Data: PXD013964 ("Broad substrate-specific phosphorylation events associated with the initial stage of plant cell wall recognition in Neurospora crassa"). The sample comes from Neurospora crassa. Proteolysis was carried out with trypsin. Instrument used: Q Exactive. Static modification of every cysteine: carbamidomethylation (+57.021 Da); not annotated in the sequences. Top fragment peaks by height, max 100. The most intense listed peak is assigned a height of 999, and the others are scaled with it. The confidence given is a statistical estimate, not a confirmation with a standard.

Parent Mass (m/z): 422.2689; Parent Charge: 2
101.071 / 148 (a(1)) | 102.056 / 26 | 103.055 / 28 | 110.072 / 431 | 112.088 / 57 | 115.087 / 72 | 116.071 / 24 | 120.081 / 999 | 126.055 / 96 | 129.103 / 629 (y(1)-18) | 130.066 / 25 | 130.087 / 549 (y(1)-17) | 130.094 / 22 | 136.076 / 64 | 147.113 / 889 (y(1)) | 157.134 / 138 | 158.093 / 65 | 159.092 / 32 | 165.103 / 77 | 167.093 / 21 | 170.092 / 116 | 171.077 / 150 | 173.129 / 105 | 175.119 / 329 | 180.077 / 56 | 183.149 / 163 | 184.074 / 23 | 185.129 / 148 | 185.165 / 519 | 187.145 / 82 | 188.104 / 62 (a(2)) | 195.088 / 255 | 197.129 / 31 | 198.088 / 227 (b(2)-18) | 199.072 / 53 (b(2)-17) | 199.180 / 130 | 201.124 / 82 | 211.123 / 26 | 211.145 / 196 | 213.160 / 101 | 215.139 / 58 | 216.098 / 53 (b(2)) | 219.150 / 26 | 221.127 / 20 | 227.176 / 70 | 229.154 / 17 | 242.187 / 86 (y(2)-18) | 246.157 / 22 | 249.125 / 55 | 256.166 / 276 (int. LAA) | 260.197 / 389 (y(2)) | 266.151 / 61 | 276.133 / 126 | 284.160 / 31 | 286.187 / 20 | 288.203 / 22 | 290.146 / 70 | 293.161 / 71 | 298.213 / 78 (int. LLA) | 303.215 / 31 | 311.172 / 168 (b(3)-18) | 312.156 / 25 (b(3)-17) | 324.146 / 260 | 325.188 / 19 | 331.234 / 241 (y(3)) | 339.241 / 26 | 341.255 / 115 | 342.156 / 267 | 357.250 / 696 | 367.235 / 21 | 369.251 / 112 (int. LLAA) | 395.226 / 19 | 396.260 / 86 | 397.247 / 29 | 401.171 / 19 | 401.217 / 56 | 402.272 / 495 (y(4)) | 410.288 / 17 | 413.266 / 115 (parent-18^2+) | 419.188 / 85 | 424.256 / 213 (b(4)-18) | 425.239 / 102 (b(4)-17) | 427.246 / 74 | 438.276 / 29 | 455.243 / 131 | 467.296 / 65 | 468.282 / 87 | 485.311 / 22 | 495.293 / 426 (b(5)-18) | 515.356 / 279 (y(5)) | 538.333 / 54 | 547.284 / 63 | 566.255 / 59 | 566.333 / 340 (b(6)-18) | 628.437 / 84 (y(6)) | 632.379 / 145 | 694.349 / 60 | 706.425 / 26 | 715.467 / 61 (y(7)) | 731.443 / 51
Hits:
  QSLLAAIK: 0.99
Mods: none
Chemical formula: C38H70N10O11
Error: +0.8 ppm
Explained intensity: 43%
Bond coverage: 7 of 7
Source protein: Cytosolic neutral trehalase (treB, O42783)
Observed mass: 842.523 Da